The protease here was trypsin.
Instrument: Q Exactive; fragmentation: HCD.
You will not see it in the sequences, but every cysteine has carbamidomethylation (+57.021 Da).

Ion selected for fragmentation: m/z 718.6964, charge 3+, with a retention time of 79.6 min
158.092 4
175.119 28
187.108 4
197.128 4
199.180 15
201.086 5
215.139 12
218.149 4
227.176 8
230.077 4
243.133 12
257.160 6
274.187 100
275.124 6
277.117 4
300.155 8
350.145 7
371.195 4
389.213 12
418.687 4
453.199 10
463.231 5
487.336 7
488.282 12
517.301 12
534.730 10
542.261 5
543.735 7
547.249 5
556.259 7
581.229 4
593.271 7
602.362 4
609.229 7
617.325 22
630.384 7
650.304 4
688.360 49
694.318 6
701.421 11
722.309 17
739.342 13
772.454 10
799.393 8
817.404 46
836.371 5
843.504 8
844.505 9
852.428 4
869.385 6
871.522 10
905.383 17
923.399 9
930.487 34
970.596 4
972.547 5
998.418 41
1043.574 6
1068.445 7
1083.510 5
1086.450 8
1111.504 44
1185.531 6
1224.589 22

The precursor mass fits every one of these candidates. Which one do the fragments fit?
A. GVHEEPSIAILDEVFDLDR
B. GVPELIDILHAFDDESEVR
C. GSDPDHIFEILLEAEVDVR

Chosen: C (GSDPDHIFEILLEAEVDVR). Matched ions (b and y): 1 for A, 2 for B and 16 for C.

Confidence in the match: 0.99
Marked peaks:
  175.119 y1
  274.187 y2
  389.213 y3
  488.282 y4
  617.325 y5
  688.360 y6
  817.404 y7
  930.487 y8
  1043.574 y9
  609.229 b6
  722.309 b7
  869.385 b8
  998.418 b9
  1111.504 b10
  556.259 b10^2+
  1224.589 b11
  158.092 y1-17
  257.160 y2-17
  799.393 y7-18
  547.249 b10-18^2+
  581.229 a6
  694.318 a7
  1083.510 a10
  199.180 int IL-28
  201.086 int EA
  215.139 int EI-28
  227.176 int IL
  243.133 int EI
  277.117 int FE
  300.155 int AEV
  350.145 int PDH
  463.231 int PDHI
  739.342 int PDHIFE
Probably co-isolated: HHFEVDASYVVVAALGELAK, 3+, precursor 719.05. Ions: y2 218.149, b2 275.124, y5 517.301, y6 630.384, b5 650.304, y7 701.421, y8 772.454, b7 836.371, y9 871.522, b8 923.399, y10 970.596, b10 1185.531